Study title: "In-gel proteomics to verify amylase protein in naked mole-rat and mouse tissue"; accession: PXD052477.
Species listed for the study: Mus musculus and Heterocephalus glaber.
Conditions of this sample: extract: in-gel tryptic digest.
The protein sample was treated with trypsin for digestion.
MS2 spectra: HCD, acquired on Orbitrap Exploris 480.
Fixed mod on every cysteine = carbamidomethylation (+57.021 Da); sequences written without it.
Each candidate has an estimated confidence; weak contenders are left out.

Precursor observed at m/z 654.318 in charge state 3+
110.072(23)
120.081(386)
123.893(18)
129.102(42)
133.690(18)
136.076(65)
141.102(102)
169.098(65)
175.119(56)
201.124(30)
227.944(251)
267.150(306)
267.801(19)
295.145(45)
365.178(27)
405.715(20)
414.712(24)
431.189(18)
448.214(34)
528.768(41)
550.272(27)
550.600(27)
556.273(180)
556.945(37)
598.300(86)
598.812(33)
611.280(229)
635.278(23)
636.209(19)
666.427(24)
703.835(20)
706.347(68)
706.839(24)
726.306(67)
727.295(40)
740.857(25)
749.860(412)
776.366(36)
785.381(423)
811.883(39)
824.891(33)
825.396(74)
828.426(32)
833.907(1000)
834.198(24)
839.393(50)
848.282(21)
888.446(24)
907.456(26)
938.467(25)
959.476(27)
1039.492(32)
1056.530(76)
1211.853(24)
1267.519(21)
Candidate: FFPASTDRTVIDYSGER (99%)
PTMs: none | Chemical formula: C87H129N23O29 | Bonds covered: 12 of 16 | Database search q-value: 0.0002 | Stretches of unproven order: T6-D7, S14-E16
Fragment ions:
120.081  immonium F
136.076  immonium Y
141.102  int PA-CO
169.098  int PA
175.119  y1
201.124  int TV
267.150  a2
295.145  b2
431.189  y4-NH3
448.214  y4
550.272  b5
556.273  y15 3+
598.300  y10 2+
611.280  y5
706.347  y12 2+
726.306  y6
740.857  y13-H2O 2+
749.860  y13 2+
776.366  y14-H2O 2+
785.381  y14 2+
824.891  y15-H2O 2+
825.396  y15-NH3 2+
833.907  y15 2+
839.393  y7
938.467  y8
1039.492  y9